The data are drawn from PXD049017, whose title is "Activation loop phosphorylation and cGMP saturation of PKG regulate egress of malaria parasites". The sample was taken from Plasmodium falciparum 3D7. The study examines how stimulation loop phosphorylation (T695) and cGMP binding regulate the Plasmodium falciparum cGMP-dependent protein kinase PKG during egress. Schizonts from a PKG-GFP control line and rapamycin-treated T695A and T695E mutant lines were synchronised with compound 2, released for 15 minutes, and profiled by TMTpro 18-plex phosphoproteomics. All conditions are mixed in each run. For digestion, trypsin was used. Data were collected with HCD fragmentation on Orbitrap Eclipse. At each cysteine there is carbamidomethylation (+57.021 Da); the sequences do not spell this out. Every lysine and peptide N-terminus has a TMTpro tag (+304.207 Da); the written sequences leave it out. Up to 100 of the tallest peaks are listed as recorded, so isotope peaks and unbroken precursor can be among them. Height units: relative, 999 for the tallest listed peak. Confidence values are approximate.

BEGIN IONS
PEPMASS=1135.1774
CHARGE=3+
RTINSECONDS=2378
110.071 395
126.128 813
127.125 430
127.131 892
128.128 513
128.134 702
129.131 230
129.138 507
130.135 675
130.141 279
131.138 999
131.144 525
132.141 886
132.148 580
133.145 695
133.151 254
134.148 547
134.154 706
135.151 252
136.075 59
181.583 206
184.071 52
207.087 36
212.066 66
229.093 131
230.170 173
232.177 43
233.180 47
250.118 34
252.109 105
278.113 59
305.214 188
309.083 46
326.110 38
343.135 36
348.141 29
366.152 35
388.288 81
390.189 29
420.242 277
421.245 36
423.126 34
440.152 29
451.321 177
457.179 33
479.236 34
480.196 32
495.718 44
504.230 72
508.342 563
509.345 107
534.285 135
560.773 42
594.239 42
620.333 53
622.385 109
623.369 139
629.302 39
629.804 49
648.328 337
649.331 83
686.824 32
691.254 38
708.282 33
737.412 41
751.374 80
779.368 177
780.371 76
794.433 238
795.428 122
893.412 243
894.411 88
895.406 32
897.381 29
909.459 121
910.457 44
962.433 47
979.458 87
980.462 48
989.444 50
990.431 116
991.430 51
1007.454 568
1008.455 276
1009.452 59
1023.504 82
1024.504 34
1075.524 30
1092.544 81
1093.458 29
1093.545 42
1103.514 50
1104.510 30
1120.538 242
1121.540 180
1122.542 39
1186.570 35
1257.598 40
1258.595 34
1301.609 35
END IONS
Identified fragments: imm. H = 110.071 | tag reporter = 126.128 | tag reporter = 127.125 | tag reporter = 127.131 | tag reporter = 128.128 | tag reporter = 128.134 | tag reporter = 129.131 | tag reporter = 129.138 | tag reporter = 130.135 | tag reporter = 130.141 | tag reporter = 131.138 | tag reporter = 131.144 | tag reporter = 132.141 | tag reporter = 132.148 | tag reporter = 133.145 | tag reporter = 133.151 | tag reporter = 134.148 | tag reporter = 134.154 | tag reporter = 135.151 | imm. Y = 136.075 | internal NN = 229.093 | internal NY-CO = 250.118 | internal HN = 252.109 | internal NY = 278.113 | tag ion = 305.214 | internal NNN = 343.135 | internal HNN = 366.152 | b1 = 420.242 | b1 isotope = 421.245 | y1 = 451.321 | internal NNNN = 457.179 | internal NNIH = 479.236 | internal HNNN = 480.196 | y2 = 508.342 | y2 isotope = 509.345 | b2 = 534.285 | a3 = 620.333 | y3 = 622.385 | b8++ = 629.302 | b8++ isotope = 629.804 | b3 = 648.328 | b3 isotope = 649.331 | y4 = 737.412 | a4 = 751.374 | b4 = 779.368 | b4 isotope = 780.371 | y5 = 794.433 | b5 = 893.412 | b5 isotope = 894.411 | b14-H2O++ = 962.433 | a6 = 979.458 | a6 isotope = 980.462 | b6-H2O = 989.444 | b6-NH3 = 990.431 | b6-NH3 isotope = 991.430 | b6 = 1007.454 | b6 isotope = 1008.455 | b6 2nd isotope = 1009.452 | a7 = 1092.544 | a7 isotope = 1093.545 | b7-NH3 = 1103.514 | b7-NH3 isotope = 1104.510 | b7 = 1120.538 | b7 isotope = 1121.540 | b7 2nd isotope = 1122.542 | b8 = 1257.598 | b8 isotope = 1258.595
Call: DNNMNNIHNNNNNNYNYNNGDNGK (prob. 0.90)
Modified residues: only the fixed ones
Elemental formula: C125[13C]14H209N43[15N]4O51S
Calculated mass: 3402.5277 Da
Error: -5.1 ppm
Intensity explained: 90%
Cleavages seen: 13 of 23
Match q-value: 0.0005
Source protein: Uncharacterized protein (PF3D7_0704300, A0A143ZVW7)
Protein positions: 1039-1062
Protein's organism: Plasmodium falciparum
Order not shown by the fragments: N9-N19